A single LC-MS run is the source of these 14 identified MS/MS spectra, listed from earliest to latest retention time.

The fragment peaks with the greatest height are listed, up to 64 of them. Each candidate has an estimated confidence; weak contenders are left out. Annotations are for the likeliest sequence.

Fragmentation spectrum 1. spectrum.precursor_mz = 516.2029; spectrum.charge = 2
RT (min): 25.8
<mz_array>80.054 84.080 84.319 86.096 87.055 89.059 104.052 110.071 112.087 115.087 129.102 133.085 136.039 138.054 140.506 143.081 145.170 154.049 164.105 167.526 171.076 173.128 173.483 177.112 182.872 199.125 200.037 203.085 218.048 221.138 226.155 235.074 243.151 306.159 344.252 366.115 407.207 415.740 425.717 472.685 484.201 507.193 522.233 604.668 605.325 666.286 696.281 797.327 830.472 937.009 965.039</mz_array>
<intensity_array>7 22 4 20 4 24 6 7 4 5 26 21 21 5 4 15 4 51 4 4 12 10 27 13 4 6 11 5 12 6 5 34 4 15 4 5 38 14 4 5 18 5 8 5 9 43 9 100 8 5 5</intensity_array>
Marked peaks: 407.207 y3 +MRT | 522.233 y4 +D | 666.286 y6 +GS | 797.327 y7 +M | 472.685 y8++ +M(ox) | 235.074 b2 +SM(ox) | 366.115 b3 +M | 171.076 b2-CH4SO | 484.201 p-CH4SO++ | 507.193 p-H2O++ | 104.052 imm. M | 112.087 imm. R-NH3
Candidate: SM(ox)MGSDMRT, probability 0.99

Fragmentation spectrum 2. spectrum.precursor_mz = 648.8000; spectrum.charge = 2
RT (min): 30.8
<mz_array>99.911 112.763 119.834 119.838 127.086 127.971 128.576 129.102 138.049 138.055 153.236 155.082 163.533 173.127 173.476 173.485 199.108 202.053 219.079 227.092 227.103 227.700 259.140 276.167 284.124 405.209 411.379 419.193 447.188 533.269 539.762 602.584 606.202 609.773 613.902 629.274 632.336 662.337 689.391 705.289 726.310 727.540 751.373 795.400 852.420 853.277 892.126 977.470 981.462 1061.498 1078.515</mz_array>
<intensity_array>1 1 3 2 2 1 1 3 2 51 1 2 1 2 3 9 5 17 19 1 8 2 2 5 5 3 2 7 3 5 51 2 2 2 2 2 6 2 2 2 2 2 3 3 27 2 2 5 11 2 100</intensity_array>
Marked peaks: 276.167 y2 +RT | 405.209 y3 +E | 533.269 y4 +Q | 632.336 y5 +V | 795.400 y6 +Y | 852.420 y7 +G | 981.462 y8 +E | 1078.515 y9 +P | 539.762 y9++ | 219.079 b2 +AM(ox) | 259.140 y2-NH3 | 1061.498 y9-NH3 | 155.082 b2-CH4SO | 199.108 internal-PE-CO | 227.103 internal-PE | 284.124 internal-PEG | 447.188 internal-PEGY
Candidate: AM(ox)PEGYVQERT, probability 0.99

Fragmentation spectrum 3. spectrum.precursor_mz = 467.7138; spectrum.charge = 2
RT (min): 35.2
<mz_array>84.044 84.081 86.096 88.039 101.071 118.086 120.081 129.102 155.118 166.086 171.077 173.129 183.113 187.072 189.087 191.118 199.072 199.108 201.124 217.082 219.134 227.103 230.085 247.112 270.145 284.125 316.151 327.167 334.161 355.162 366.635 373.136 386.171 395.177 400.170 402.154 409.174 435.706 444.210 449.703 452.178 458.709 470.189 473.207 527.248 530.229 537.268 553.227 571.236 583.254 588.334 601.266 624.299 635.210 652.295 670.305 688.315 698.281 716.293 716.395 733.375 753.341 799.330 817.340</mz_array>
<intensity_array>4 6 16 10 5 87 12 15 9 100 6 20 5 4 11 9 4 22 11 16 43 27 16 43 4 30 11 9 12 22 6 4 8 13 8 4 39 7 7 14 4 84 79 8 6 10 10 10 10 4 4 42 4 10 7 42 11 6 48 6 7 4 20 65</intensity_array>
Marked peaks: 118.086 y1 +V | 219.134 y2 +T | 334.161 y3 +D | 688.315 y7 | 247.112 b2 +VM(ox) | 473.207 b4 +PE | 530.229 b5 +G | 601.266 b6 +A | 716.293 b7 +D | 817.340 b8 +T | 201.124 y2-H2O | 316.151 y3-H2O | 444.210 y5-H2O | 670.305 y7-H2O | 183.113 b2-CH4SO | 537.268 b6-CH4SO | 583.254 b6-H2O | 652.295 b7-CH4SO | 698.281 b7-H2O | 753.341 b8-CH4SO | 799.330 b8-H2O | 458.709 p-H2O++ | 187.072 internal-EG | 189.087 internal-DT-CO | 199.072 internal-DT-H2O | 199.108 internal-PE-CO | 217.082 internal-DT | 227.103 internal-PE | 284.125 internal-PEG | 355.162 internal-PEGA | 373.136 internal-EGAD | 470.189 internal-PEGAD | 571.236 internal-PEGADT | 84.044 imm. E-H2O | 88.039 imm. D
Candidate: VM(ox)PEGADTV, probability 0.99

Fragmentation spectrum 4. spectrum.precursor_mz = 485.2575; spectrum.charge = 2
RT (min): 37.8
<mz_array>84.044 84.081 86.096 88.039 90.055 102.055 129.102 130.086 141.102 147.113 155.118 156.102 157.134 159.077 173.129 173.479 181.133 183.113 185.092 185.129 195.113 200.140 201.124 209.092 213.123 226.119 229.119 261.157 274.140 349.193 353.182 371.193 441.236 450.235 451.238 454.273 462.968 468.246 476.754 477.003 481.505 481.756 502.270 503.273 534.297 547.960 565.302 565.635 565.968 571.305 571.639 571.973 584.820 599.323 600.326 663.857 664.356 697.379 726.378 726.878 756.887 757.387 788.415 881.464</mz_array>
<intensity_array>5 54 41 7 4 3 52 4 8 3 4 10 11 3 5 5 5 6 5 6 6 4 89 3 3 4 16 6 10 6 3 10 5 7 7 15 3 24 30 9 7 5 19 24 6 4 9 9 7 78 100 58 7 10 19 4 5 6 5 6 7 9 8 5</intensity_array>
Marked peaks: 90.055 y1 +A | 274.140 y3 +PS | 371.193 y4 +P | 468.246 y5 +P | 502.270 b4 | 599.323 b5 +P | 159.077 y2-H2O | 353.182 y4-H2O | 450.235 y5-H2O | 84.044 imm. E-H2O | 84.081 imm. K-NH3 | 86.096 imm. L/I | 102.055 imm. E
Candidate: KMLEPPPSA, probability 0.90

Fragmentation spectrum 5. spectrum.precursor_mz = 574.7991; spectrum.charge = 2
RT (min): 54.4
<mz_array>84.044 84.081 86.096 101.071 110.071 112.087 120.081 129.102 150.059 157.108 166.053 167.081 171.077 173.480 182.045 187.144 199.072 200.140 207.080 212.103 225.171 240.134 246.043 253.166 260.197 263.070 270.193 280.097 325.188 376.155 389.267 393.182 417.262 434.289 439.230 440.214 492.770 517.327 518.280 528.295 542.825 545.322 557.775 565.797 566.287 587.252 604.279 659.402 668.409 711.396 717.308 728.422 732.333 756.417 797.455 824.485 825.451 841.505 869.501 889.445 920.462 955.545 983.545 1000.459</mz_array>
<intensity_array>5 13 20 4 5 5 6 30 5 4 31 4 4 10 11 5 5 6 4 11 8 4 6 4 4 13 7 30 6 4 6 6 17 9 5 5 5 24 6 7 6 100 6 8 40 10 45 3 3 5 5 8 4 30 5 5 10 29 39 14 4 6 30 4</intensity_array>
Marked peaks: 166.053 y1 +M(ox) | 280.097 y2 +N | 393.182 y3 +L | 604.279 y5 +PN | 732.333 y6 +Q | 270.193 b2 +RL | 417.262 b3 +F | 545.322 b4 +Q | 756.417 b6 +PN | 869.501 b7 +L | 983.545 b8 +N | 263.070 y2-NH3 | 376.155 y3-NH3 | 587.252 y5-NH3 | 253.166 b2-NH3 | 528.295 b4-NH3 | 389.267 a3 | 517.327 a4 | 728.422 a6 | 841.505 a7 | 955.545 a8 | 565.797 p-H2O++ | 566.287 p-NH3++ | 212.103 internal-PN | 325.188 internal-PNL | 439.230 internal-PNLN | 84.044 imm. Q-NH3 | 86.096 imm. L/I | 101.071 imm. Q | 112.087 imm. R-NH3 | 120.081 imm. F
Candidate: RLFQPNLNM(ox), probability 0.99

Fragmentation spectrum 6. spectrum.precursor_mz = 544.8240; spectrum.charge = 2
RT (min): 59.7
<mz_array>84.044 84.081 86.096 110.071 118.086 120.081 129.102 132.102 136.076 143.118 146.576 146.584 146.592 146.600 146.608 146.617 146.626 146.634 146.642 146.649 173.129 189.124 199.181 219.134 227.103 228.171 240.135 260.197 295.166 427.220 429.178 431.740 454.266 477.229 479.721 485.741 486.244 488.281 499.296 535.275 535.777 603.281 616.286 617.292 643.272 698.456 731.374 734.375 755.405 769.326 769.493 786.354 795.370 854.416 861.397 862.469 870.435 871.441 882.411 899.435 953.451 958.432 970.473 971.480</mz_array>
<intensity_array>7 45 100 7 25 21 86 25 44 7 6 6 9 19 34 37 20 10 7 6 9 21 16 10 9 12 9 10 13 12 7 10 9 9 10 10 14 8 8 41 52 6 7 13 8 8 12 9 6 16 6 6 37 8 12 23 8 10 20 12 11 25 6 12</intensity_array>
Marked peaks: 132.102 y1 +L | 260.197 y2 +K | 734.375 y6 | 862.469 y7 +K | 431.740 y7++ | 488.281 y8++ +L | 199.181 a2 | 84.044 imm. E-H2O | 84.081 imm. K-NH3 | 86.096 imm. L/I
Candidate: ILKDVMEKL, probability 0.99

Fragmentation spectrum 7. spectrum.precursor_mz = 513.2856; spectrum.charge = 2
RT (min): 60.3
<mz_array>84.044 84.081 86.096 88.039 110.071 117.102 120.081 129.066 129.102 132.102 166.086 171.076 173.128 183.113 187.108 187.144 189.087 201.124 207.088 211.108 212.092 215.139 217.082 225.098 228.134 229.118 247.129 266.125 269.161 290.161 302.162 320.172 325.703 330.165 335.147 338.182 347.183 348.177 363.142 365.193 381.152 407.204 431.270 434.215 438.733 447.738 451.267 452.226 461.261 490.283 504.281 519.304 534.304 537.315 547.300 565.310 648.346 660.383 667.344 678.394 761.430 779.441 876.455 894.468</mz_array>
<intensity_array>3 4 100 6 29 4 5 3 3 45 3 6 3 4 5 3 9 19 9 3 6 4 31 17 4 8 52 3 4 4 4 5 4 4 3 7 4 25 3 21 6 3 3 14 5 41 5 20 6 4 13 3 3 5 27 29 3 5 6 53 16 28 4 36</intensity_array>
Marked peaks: 132.102 y1 +L | 247.129 y2 +D | 348.177 y3 +T | 461.261 y4 +I | 228.134 b2 +VQ | 365.193 b3 +H | 452.226 b4 +S | 565.310 b5 +I | 678.394 b6 +I | 779.441 b7 +T | 894.468 b8 +D | 447.738 b8++ | 229.118 y2-H2O | 330.165 y3-H2O | 211.108 b2-NH3 | 347.183 b3-H2O | 434.215 b4-H2O | 547.300 b5-H2O | 660.383 b6-H2O | 761.430 b7-H2O | 876.455 b8-H2O | 438.733 b8-H2O++ | 537.315 a5 | 504.281 p-H2O++ | 173.128 internal-SI-CO | 183.113 internal-SI-H2O | 187.144 internal-IT-CO | 189.087 internal-TD-CO | 201.124 internal-SI | 207.088 internal-HS-H2O | 215.139 internal-IT | 217.082 internal-TD | 225.098 internal-HS | 266.125 internal-QH | 320.172 internal-HSI-H2O | 338.182 internal-HSI | 451.267 internal-HSII | 84.044 imm. Q-NH3 | 86.096 imm. L/I | 88.039 imm. D | 110.071 imm. H
Candidate: VQHSIITDL, probability 0.99

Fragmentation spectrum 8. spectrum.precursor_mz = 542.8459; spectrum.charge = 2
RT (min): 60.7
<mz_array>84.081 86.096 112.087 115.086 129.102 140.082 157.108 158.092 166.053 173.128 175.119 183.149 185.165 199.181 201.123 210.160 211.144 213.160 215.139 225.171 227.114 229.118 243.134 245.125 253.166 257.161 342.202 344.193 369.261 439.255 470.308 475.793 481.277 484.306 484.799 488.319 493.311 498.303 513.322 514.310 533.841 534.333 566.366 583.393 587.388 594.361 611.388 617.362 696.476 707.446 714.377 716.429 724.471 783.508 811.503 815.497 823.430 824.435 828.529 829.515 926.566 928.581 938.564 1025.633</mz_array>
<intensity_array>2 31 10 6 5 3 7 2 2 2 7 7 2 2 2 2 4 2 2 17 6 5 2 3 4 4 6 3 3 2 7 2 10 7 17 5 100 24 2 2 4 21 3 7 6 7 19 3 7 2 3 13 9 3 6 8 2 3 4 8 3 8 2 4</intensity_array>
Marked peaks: 587.388 y5 | 716.429 y6 +E | 815.497 y7 +V | 928.581 y8 +I | 369.261 b3 +RIV | 498.303 b4 +E | 611.388 b5 +L | 724.471 b6 +I | 811.503 b7 +S | 484.306 b8++ +R | 257.161 y2-NH3 | 344.193 y3-NH3 | 253.166 b2-NH3 | 481.277 b4-NH3 | 594.361 b5-NH3 | 707.446 b6-NH3 | 475.793 b8-NH3++ | 470.308 a4 | 583.393 a5 | 696.476 a6 | 783.508 a7 | 533.841 p-H2O++ | 534.333 p-NH3++ | 342.202 internal-IVE | 86.096 imm. L/I | 112.087 imm. R-NH3
Candidate: RIVELISRV, probability 0.99

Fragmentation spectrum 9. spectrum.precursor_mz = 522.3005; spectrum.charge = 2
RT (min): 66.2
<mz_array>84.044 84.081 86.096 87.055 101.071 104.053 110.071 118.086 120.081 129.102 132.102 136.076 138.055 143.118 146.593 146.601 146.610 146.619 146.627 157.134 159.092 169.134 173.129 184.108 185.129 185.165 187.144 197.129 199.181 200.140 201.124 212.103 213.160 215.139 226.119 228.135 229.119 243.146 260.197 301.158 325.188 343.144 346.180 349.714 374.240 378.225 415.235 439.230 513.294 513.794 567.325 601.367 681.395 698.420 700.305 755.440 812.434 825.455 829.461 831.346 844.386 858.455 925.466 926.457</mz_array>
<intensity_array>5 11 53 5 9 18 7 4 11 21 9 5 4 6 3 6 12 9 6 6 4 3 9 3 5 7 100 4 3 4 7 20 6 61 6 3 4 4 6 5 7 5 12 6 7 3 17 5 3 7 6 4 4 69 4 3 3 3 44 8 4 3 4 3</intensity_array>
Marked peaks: 132.102 y1 +L | 260.197 y2 +K | 374.240 y3 +N | 601.367 y5 +NI | 698.420 y6 +P | 349.714 y6++ | 829.461 y7 +M | 415.235 y7++ | 215.139 b2 +TL | 346.180 b3 +M | 681.395 y6-NH3 | 812.434 y7-NH3 | 197.129 b2-H2O | 187.144 a2 | 513.294 p-H2O++ | 184.108 internal-PN-CO | 200.140 internal-NI-CO | 212.103 internal-PN | 228.135 internal-NI | 243.146 internal-NK | 325.188 internal-PNI | 343.144 internal-MPN | 439.230 internal-PNIN | 567.325 internal-PNINK | 84.081 imm. K-NH3 | 86.096 imm. L/I | 87.055 imm. N | 104.053 imm. M
Candidate: TLMPNINKL, probability 0.99

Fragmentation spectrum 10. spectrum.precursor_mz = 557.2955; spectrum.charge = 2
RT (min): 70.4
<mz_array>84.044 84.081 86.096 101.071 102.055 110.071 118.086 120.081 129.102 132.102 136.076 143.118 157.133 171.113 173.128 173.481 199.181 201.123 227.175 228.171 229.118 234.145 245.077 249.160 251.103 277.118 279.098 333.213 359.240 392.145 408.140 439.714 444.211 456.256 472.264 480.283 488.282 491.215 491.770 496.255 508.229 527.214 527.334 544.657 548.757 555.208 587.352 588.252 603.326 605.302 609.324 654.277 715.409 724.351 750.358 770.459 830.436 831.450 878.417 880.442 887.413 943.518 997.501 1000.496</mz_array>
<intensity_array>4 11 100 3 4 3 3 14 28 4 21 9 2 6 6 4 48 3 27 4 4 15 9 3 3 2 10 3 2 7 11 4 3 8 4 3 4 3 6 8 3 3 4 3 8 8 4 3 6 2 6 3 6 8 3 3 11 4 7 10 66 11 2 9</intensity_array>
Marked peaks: 234.145 y2 +KS | 333.213 y3 +V | 480.283 y4 +F | 609.324 y5 +E | 724.351 y6 +D | 887.413 y7 +Y | 444.211 y7++ | 1000.496 y8 +L | 227.175 b2 +LL | 880.442 b7 | 199.181 a2 | 228.171 internal-VK | 245.077 internal-DE | 251.103 internal-YD-CO | 277.118 internal-EF | 279.098 internal-YD | 392.145 internal-DEF | 408.140 internal-YDE | 491.215 internal-DEFV | 555.208 internal-YDEF | 84.044 imm. E-H2O | 84.081 imm. K-NH3 | 86.096 imm. L/I | 102.055 imm. E | 120.081 imm. F | 136.076 imm. Y
Candidate: LLYDEFVKS, probability 0.99

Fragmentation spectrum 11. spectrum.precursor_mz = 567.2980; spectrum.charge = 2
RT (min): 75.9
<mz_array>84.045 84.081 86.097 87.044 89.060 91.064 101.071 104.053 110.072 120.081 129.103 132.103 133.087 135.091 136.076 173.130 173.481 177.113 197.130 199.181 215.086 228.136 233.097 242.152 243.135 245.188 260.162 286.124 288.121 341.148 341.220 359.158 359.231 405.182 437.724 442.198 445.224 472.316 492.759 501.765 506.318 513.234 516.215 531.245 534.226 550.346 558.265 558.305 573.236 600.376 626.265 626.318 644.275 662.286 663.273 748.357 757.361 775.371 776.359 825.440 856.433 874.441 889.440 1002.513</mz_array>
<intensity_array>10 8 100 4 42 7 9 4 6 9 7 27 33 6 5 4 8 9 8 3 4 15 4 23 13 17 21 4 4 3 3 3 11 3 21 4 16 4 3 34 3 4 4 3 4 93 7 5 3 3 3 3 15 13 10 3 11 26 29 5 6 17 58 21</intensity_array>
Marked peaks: 132.103 y1 +I | 260.162 y2 +Q | 359.231 y3 +V | 472.316 y4 +I | 600.376 y6 +GA | 233.097 b2 +MT | 405.182 b4 +AT | 534.226 b5 +E | 662.286 b7 +GA | 775.371 b8 +I | 874.441 b9 +V | 242.152 y2-H2O | 243.135 y2-NH3 | 341.220 y3-H2O | 215.086 b2-H2O | 286.124 b3-H2O | 516.215 b5-H2O | 573.236 b6-H2O | 644.275 b7-H2O | 757.361 b8-H2O | 856.433 b9-H2O | 288.121 internal-TEG | 359.158 internal-ATEG | 84.045 imm. E-H2O | 86.097 imm. L/I | 101.071 imm. Q | 104.053 imm. M
Candidate: MTATEGAIVQI, probability 0.99

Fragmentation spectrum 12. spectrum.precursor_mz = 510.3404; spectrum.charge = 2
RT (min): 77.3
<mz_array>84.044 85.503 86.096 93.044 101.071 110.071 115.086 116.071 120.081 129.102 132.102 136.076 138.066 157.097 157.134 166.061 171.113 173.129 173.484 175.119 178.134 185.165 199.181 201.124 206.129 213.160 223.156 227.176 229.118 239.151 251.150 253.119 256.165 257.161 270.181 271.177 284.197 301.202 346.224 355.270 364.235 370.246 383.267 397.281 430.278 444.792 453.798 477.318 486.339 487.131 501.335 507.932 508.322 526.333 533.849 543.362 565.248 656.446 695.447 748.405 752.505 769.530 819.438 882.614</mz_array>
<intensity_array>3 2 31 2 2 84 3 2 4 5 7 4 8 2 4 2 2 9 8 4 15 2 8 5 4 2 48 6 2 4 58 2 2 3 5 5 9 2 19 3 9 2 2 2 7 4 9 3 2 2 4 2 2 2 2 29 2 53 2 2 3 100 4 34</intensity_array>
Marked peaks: 132.102 y1 +I | 486.339 y4 +VVR | 543.362 y5 +G | 656.446 y6 +L | 769.530 y7 +L | 882.614 y8 +L | 251.150 b2 +HL | 364.235 b3 +L | 477.318 b4 +L | 444.792 b8++ | 271.177 y2-NH3 | 370.246 y3-NH3 | 526.333 y5-NH3 | 752.505 y7-NH3 | 346.224 b3-H2O | 223.156 a2 | 501.335 p-H2O++ | 129.102 internal-GV-CO | 157.097 internal-GV | 171.113 internal-LG | 199.181 internal-LL-CO | 227.176 internal-LL | 256.165 internal-GVV | 270.181 internal-LGV | 284.197 internal-LLG | 383.267 internal-LLGV | 397.281 internal-LLLG | 86.096 imm. L/I | 110.071 imm. H
Candidate: HLLLGVVRI, probability 0.99

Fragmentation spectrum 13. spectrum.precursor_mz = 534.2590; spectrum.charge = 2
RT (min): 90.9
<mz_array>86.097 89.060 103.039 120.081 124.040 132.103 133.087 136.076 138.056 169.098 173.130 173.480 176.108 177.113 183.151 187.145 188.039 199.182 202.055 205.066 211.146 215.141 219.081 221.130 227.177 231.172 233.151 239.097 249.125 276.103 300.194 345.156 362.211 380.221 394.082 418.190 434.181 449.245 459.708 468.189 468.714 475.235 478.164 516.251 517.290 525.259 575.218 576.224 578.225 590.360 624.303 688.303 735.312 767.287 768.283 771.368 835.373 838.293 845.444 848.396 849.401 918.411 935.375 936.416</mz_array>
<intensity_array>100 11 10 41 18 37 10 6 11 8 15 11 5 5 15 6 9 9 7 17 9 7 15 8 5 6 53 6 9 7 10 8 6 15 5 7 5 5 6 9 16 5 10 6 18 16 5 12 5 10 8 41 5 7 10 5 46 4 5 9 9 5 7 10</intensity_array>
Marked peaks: 132.103 y1 +L | 233.151 y2 +T | 380.221 y3 +F | 590.360 y5 +PI | 205.066 b2 +GM(ox) | 276.103 b3 +A | 478.164 b5 +SD | 575.218 b6 +P | 688.303 b7 +I | 835.373 b8 +F | 936.416 b9 +T | 215.141 y2-H2O | 362.211 y3-H2O | 845.444 y8-H2O | 624.303 b7-CH4SO | 771.368 b8-CH4SO | 918.411 b9-H2O | 525.259 p-H2O++ | 183.151 internal-PI-CO | 211.146 internal-PI | 219.081 internal-M(ox)A | 221.130 internal-FT-CO | 249.125 internal-FT | 86.097 imm. L/I | 120.081 imm. F
Candidate: GM(ox)ASDPIFTL, probability 0.99

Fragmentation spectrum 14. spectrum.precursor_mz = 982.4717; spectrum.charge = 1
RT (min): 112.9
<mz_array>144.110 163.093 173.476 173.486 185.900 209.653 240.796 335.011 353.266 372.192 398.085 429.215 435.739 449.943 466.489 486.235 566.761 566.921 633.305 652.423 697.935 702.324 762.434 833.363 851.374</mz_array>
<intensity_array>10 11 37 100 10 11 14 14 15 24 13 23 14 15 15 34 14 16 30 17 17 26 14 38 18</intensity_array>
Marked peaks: 372.192 b3 +(pyro)-QLF | 429.215 b4 +G | 486.235 b5 +G | 633.305 b6 +F | 851.374 b8 +SM | 702.324 b7-H2O | 833.363 b8-H2O
Candidate: (pyro)-QLFGGFSML, probability 0.99

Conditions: The sample was prepared from Homo sapiens. Conditions of this sample: run type: fraction series; strain: SK-N-MC expressing HLA-A*02:01; material: cells; health: Ewing sarcoma; treatment: interferon gamma; dose: 100 IU/mL; time: 24 h; extract: HLA class I peptides (bb7.2 immunoprecipitation); fraction: 2. Protease digestion: not performed. Precursors were fragmented using HCD; instrument: Orbitrap Fusion.